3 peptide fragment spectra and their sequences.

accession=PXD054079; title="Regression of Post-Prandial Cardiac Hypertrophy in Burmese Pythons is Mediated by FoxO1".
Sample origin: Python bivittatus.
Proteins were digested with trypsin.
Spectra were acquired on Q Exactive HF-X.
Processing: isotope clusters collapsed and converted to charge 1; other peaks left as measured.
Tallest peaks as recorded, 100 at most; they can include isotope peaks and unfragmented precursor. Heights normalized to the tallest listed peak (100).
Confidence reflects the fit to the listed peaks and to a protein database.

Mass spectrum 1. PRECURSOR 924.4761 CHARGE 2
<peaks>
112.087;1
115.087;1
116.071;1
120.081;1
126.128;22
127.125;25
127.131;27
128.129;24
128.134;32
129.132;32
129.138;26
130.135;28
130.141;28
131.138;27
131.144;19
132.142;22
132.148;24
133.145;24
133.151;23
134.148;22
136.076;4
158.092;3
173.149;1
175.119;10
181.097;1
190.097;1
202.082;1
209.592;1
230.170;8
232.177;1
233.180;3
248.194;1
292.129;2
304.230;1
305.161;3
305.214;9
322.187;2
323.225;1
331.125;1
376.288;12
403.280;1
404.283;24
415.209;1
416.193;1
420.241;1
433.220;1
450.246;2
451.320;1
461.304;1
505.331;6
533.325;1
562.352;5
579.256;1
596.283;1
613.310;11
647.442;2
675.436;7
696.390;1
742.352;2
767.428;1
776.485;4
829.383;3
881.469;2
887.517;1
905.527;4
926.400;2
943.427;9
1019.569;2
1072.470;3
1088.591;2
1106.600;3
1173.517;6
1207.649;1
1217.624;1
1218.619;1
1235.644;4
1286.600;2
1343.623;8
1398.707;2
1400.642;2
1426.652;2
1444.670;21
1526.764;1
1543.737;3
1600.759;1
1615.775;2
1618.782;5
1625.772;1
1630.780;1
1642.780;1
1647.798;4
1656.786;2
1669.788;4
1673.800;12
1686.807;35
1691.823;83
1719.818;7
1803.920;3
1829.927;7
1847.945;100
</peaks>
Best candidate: (tmtpro)-VTGLTENSEYQFR
Confidence: very high
Modified residues: a TMTpro tag on the N-terminus | Chemical formula: C75[13C]7H127N19[15N]2O27 | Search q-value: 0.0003 | Organism: Python bivittatus
Peak labels:
- 175.119: y1
- 322.187: y2
- 450.246: y3
- 613.310: y4
- 742.352: y5
- 829.383: y6
- 943.427: y7
- 1072.470: y8
- 1173.517: y9
- 1286.600: y10
- 1343.623: y11
- 1444.670: y12
- 404.283: b1
- 505.331: b2
- 562.352: b3
- 675.436: b4
- 776.485: b5
- 905.527: b6
- 1019.569: b7
- 1106.600: b8
- 1235.644: b9
- 1398.707: b10
- 1526.764: b11
- 158.092: y1-NH3
- 305.161: y2-NH3
- 433.220: y3-NH3
- 596.283: y4-NH3
- 926.400: y7-NH3
- 1426.652: y12-H2O
- 887.517: b6-H2O
- 1088.591: b8-H2O
- 1217.624: b9-H2O
- 376.288: a1
- 647.442: a4
- 1207.649: a9
- 1847.945: precursor
- 331.125: internal ENS
- 112.087: immonium R-NH3
- 120.081: immonium F
- 136.076: immonium Y
- 305.214: intact tag
- 126.128: reporter ion
- 127.125: reporter ion
- 127.131: reporter ion
- 128.129: reporter ion
- 128.134: reporter ion
- 129.132: reporter ion
- 129.138: reporter ion
- 130.135: reporter ion
- 130.141: reporter ion
- 131.138: reporter ion
- 131.144: reporter ion
- 132.142: reporter ion
- 132.148: reporter ion
- 133.145: reporter ion
- 133.151: reporter ion
- 134.148: reporter ion
- 1218.619: b9-H2O iso1

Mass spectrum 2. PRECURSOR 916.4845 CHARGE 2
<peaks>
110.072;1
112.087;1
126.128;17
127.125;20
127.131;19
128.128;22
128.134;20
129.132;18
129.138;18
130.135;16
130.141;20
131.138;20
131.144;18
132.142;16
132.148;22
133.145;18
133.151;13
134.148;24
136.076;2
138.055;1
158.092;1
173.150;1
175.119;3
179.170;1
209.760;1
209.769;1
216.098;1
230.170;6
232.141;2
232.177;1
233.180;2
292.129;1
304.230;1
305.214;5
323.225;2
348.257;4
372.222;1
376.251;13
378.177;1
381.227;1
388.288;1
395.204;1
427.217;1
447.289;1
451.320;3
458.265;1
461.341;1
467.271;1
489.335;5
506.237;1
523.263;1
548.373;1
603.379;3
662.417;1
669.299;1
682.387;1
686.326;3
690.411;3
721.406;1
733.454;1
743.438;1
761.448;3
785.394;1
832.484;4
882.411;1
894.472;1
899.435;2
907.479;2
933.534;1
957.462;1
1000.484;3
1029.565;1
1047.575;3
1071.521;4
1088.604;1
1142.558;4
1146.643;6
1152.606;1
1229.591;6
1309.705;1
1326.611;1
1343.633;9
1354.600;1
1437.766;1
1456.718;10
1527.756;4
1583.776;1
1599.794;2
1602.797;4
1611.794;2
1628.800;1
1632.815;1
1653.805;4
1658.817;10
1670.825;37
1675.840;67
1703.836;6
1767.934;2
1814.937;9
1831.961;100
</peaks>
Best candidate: (tmtpro)-ALNSAATNVYQYGR
Confidence: very high
Modified residues: a TMTpro tag on the N-terminus | Chemical formula: C74[13C]7H127N21[15N]2O25 | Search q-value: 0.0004 | Organism: Python bivittatus
Peak labels:
- 175.119: y1
- 232.141: y2
- 395.204: y3
- 523.263: y4
- 686.326: y5
- 785.394: y6
- 899.435: y7
- 1000.484: y8
- 1071.521: y9
- 1142.558: y10
- 1229.591: y11
- 1343.633: y12
- 1456.718: y13
- 376.251: b1
- 489.335: b2
- 603.379: b3
- 690.411: b4
- 761.448: b5
- 832.484: b6
- 933.534: b7
- 1047.575: b8
- 1146.643: b9
- 1309.705: b10
- 1437.766: b11
- 158.092: y1-NH3
- 378.177: y3-NH3
- 506.237: y4-NH3
- 669.299: y5-NH3
- 882.411: y7-NH3
- 1326.611: y12-NH3
- 743.438: b5-H2O
- 1029.565: b8-H2O
- 348.257: a1
- 461.341: a2
- 662.417: a4
- 733.454: a5
- 907.479: precursor-H2O++
- 1831.961: precursor
- 112.087: immonium R-NH3
- 136.076: immonium Y
- 305.214: intact tag
- 126.128: reporter ion
- 127.125: reporter ion
- 127.131: reporter ion
- 128.128: reporter ion
- 128.134: reporter ion
- 129.132: reporter ion
- 129.138: reporter ion
- 130.135: reporter ion
- 130.141: reporter ion
- 131.138: reporter ion
- 131.144: reporter ion
- 132.142: reporter ion
- 132.148: reporter ion
- 133.145: reporter ion
- 133.151: reporter ion
- 134.148: reporter ion

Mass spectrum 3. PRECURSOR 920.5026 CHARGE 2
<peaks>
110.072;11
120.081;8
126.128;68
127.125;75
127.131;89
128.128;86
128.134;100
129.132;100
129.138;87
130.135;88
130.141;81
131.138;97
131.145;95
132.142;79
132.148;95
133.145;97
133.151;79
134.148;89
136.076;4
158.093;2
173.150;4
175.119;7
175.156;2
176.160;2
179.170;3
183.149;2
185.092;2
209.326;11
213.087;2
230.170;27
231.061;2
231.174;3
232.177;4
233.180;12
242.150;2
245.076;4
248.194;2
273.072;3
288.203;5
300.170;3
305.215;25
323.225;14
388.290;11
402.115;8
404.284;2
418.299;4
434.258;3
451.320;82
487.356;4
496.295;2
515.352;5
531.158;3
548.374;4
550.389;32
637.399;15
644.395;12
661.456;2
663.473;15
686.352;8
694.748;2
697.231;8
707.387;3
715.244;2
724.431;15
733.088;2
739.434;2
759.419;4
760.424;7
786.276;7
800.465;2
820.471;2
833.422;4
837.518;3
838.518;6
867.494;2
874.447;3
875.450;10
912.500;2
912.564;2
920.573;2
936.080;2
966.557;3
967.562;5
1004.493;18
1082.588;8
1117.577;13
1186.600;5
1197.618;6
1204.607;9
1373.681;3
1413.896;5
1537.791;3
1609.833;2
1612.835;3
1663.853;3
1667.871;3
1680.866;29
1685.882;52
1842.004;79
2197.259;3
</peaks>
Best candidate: (tmtpro)-PLEDDELSWK(tmtpro)
Confidence: very high
Modified residues: a TMTpro tag on the N-terminus and a TMTpro tag on K10 | Chemical formula: C71[13C]14H132N14[15N]4O26 | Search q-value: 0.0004 | Organism: Python bivittatus
Peak labels:
- 451.320: y1
- 637.399: y2
- 724.431: y3
- 837.518: y4
- 966.557: y5
- 515.352: b2
- 644.395: b3
- 759.419: b4
- 874.447: b5
- 487.356: a2
- 305.215: intact tag
- 126.128: reporter ion
- 127.125: reporter ion
- 127.131: reporter ion
- 128.128: reporter ion
- 128.134: reporter ion
- 129.132: reporter ion
- 129.138: reporter ion
- 130.135: reporter ion
- 130.141: reporter ion
- 131.138: reporter ion
- 131.145: reporter ion
- 132.142: reporter ion
- 132.148: reporter ion
- 133.145: reporter ion
- 133.151: reporter ion
- 134.148: reporter ion